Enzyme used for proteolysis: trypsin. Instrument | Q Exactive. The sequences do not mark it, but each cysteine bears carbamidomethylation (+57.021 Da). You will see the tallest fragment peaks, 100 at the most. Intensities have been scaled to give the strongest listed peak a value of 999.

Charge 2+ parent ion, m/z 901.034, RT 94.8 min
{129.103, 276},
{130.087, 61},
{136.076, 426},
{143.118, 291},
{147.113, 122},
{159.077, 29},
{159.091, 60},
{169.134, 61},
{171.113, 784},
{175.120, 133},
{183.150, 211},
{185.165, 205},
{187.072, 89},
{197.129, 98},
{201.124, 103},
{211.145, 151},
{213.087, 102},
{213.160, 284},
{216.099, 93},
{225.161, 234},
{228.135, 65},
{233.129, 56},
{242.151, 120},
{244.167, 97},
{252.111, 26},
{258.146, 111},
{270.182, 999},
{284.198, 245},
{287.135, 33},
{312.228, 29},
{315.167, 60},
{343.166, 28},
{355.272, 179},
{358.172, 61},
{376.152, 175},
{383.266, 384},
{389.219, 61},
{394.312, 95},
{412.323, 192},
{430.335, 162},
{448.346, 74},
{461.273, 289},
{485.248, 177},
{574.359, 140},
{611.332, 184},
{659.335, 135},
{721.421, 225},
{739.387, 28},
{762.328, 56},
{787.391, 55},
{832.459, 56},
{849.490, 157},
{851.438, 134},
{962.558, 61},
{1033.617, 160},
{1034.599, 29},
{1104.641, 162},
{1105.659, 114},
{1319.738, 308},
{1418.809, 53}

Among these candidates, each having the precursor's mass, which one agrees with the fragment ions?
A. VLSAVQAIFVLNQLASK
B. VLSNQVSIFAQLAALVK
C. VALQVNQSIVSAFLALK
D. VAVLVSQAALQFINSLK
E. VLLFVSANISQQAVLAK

Answer: D
Matched b and y ions per candidate: 2 for A, 2 for B, 3 for C, 13 for D and 2 for E.

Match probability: 99%
Matched peaks: 147.113 y1; 461.273 y4; 574.359 y5; 721.421 y6; 849.490 y7; 962.558 y8; 1033.617 y9; 1104.641 y10; 1319.738 y12; 1418.809 y13; 171.113 b2; 270.182 b3; 383.266 b4; 129.103 y1-18; 130.087 y1-17; 832.459 y7-17; 143.118 a2; 355.272 a4; 185.165 internal-VL-28; 201.124 internal-SL; 213.160 internal-VL; 216.099 internal-SQ; 228.135 internal-IN; 242.151 internal-LQ; 284.198 internal-AVL; 287.135 internal-SQA; 312.228 internal-VLV; 315.167 internal-VSQ; 358.172 internal-SQAA; 389.219 internal-LQF